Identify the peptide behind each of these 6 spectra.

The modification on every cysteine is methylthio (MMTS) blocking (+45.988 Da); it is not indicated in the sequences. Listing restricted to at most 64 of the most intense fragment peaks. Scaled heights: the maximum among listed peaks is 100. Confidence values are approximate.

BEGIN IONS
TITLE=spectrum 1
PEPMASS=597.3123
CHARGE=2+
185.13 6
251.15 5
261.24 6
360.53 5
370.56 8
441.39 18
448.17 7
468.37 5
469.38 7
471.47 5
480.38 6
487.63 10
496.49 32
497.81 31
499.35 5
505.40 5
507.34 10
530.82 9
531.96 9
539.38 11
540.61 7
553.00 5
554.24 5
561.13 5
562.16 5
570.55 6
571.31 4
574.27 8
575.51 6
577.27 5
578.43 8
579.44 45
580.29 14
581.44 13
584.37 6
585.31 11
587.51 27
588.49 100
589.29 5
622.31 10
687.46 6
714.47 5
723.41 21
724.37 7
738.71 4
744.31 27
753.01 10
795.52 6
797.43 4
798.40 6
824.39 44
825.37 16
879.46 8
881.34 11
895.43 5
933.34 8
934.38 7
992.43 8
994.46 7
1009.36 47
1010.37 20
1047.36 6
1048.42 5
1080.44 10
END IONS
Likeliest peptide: IAGQTTDFVNK
Chance of being right: 0.99
Backbone bonds with an ion: 8 of 10 | Protein's organism: Bemisia tabaci
Peaks accounted for: 185.13: b2; 261.24: y2; 496.49: y9-18^2; 505.40: y9^2; 507.34: y4; 531.96: y10-18^2; 554.24: b6-18; 588.49: precursor-18^2; 622.31: y5; 687.46: b7; 723.41: y6; 724.37: y6 13C; 824.39: y7; 825.37: y7 13C; 933.34: b9; 992.43: y9-17; 1009.36: y9; 1010.37: y9 13C; 1047.36: b10; 1080.44: y10

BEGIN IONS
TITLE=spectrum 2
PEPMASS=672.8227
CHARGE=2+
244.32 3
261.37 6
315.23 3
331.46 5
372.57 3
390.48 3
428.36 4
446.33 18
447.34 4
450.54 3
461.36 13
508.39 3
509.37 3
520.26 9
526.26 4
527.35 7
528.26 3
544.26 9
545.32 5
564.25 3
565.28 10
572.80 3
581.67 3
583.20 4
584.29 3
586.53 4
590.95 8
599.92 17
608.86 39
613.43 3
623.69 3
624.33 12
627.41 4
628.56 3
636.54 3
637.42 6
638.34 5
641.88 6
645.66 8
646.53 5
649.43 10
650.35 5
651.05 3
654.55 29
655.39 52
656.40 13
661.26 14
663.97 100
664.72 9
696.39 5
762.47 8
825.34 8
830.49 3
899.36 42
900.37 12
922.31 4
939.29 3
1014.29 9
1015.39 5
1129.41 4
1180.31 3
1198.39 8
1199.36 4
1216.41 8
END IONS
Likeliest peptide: KSDDHLENSTAK
Chance of being right: 0.99
Backbone bonds with an ion: 9 of 11 | Protein's organism: Bemisia tabaci
Peaks accounted for: 446.33: b4; 447.34: b4 13C; 520.26: y5; 565.28: b5-18 or y10^2; 583.20: b5; 599.92: b11^2 or y11-18^2; 608.86: y11^2; 649.43: y6; 650.35: y6 13C; 663.97: precursor-18^2; 696.39: b6; 762.47: y7; 825.34: b7; 899.36: y8; 900.37: y8 13C; 922.31: b8-17; 939.29: b8; 1014.29: y9; 1015.39: y9 13C; 1129.41: y10; 1198.39: b11; 1199.36: b11 13C; 1216.41: y11

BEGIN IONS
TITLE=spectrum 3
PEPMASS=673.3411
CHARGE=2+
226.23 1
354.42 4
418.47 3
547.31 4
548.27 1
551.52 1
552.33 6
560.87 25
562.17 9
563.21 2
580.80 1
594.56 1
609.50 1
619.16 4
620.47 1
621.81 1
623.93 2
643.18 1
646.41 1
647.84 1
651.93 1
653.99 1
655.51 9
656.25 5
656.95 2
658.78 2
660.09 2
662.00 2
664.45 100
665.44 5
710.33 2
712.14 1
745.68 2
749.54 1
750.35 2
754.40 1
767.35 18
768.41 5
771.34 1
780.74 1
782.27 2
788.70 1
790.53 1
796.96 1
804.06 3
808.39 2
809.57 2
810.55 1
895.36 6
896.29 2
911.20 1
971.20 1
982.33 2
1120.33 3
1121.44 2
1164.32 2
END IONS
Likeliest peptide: QPPQQGYEATVK
Chance of being right: 0.99
Backbone bonds with an ion: 5 of 11 | Protein's organism: Bemisia tabaci
Peaks accounted for: 418.47: y4; 547.31: y5; 548.27: y5 13C; 560.87: y10^2; 562.17: b5-17; 563.21: b5-17 13C; 619.16: b6-17; 664.45: precursor-18^2; 750.35: y7-17; 767.35: y7; 768.41: y7 13C; 782.27: b7-17; 895.36: y8; 896.29: y8 13C; 982.33: b9-17; 1120.33: y10; 1121.44: y10 13C

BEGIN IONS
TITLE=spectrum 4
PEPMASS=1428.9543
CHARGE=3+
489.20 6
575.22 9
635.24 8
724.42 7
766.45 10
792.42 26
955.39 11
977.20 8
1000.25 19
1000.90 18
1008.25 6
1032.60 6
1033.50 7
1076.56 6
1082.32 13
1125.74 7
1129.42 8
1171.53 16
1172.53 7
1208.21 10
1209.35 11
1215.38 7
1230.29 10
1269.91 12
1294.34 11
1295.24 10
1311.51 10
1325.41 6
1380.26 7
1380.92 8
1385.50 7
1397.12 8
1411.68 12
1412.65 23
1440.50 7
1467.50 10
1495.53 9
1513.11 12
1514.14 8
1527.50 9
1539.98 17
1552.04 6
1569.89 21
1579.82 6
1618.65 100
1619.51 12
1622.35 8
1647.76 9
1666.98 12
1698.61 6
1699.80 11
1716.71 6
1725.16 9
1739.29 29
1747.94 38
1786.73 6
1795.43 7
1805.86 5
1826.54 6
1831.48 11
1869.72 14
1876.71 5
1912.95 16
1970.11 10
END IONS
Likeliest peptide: TPYTSSYSYPISTSYSSYSYPVSSYSSYSSYPAYNDGR
Chance of being right: 0.90
Backbone bonds with an ion: 14 of 37 | Protein's organism: Bemisia tabaci
Peaks accounted for: 792.42: y7; 955.39: y8; 1032.60: b9-18; 1082.32: y19^2; 1125.74: y20^2; 1129.42: y10; 1294.34: y23^2; 1513.11: y27^2; 1569.89: y28^2 or b28-18^2; 1618.65: y29^2; 1622.35: b29^2; 1699.80: y30^2; 1716.71: y15; 1831.48: b33^2; 1912.95: b34^2; 1970.11: b35^2

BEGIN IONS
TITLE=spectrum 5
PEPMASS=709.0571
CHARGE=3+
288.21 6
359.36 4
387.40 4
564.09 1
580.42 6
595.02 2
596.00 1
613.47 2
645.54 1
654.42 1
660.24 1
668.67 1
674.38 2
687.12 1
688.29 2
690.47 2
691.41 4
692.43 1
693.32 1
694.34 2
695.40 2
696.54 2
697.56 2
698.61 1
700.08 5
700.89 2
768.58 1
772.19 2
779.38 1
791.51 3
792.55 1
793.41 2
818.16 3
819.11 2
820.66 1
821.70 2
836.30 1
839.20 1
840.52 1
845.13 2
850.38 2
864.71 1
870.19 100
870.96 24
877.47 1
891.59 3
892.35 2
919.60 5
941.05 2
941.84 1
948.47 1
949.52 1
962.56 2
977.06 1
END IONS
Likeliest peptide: DGDVPVLDEPILAPPSHILK
Chance of being right: 0.90
Backbone bonds with an ion: 5 of 19 | Protein's organism: Bemisia tabaci
Peaks accounted for: 288.21: b3; 387.40: b4; 694.34: y6; 791.51: y7; 792.55: y7 13C; 821.70: y15^2; 870.19: y16^2; 919.60: y17^2

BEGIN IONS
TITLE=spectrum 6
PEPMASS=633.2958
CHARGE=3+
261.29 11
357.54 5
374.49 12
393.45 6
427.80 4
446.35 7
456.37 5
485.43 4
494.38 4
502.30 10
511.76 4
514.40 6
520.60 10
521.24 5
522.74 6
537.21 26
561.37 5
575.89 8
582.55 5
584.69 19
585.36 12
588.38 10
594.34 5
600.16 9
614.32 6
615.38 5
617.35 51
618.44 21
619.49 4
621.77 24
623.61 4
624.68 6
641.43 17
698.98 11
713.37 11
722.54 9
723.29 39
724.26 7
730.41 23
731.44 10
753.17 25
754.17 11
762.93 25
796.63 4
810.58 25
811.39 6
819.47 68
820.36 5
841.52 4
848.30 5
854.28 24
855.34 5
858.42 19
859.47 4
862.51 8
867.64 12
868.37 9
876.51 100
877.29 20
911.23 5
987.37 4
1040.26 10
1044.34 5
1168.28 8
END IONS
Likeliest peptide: HNDAVGEMGEQIDQLNK
Chance of being right: 0.99
Backbone bonds with an ion: 12 of 16 | Protein's organism: Bemisia tabaci
Peaks accounted for: 261.29: y2; 427.80: b8^2; 456.37: b9^2; 494.38: y8^2; 502.30: y4; 511.76: b10-18^2; 520.60: b10^2; 522.74: y9^2; 537.21: b5; 584.69: b11^2; 588.38: y10^2; 594.34: b6; 617.35: y5; 618.44: y5 13C; 641.43: b12^2; 698.98: b13^2; 713.37: y6-17; 723.29: b7; 724.26: b7 13C; 730.41: y6; 731.44: y6 13C; 762.93: b14^2; 810.58: b15-18^2; 819.47: b15^2; 841.52: y7-17; 854.28: b8; 855.34: b8 13C; 858.42: y7; 859.47: y7 13C; 876.51: b16^2; 911.23: b9; 987.37: y8

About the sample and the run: Taxonomy: Bemisia tabaci. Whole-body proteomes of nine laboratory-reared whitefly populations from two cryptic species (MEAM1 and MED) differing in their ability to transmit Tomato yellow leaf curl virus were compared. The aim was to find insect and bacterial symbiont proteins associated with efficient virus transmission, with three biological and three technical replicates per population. Peptides were produced with trypsin as the protease. The mass spectrometer used for acquisition was LTQ Orbitrap Velos. Low-resolution MS/MS; allow 0.5 m/z on fragment masses.